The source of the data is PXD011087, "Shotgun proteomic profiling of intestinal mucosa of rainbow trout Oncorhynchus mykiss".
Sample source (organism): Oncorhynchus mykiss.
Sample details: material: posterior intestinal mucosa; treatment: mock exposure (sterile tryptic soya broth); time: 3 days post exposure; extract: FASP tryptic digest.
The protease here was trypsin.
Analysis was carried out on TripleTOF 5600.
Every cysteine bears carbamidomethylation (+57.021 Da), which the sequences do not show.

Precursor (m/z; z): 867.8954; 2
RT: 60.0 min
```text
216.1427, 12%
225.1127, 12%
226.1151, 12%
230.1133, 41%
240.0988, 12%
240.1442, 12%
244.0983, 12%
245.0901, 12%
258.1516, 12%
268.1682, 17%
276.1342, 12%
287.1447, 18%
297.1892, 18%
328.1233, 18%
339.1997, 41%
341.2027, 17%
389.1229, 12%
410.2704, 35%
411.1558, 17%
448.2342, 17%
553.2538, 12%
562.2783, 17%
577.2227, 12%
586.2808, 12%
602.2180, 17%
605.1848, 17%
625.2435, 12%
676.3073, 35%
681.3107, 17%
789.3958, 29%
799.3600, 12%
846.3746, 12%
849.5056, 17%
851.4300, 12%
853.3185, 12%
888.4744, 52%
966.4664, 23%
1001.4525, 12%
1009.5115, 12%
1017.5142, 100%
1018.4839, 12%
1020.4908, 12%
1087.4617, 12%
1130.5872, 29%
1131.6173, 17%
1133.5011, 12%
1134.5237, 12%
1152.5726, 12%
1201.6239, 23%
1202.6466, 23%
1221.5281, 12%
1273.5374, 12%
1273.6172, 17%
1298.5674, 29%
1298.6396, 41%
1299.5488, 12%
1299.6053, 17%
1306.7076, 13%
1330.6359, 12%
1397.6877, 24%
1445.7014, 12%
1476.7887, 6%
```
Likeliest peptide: ECDEAIEVLNNCIR [0.99]
PTMs: only the fixed ones | Formula: C69H115N21O27S2 | Precursor mass error: +2.9 ppm | Bonds covered: 9 of 13 | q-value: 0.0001 | Protein match: Talin 1 (tln1, A0A8C7W056) | Location: 1693-1706 | Taxon: Oncorhynchus mykiss | Observed mass: 1733.776 Da | Order taken from the database: E1-C2, D3-E4, C12-R14
Fragment annotation:
ion	m/z
y3 +CIR	448.2342
y4 +N	562.2783
y5 +N	676.3073
y6 +L	789.3958
y7 +V	888.4744
y8 +E	1017.5142
y9 +I	1130.5872
y10 +A	1201.6239
y12 +DE	1445.7014
b5	605.1848
internal NNC	389.1229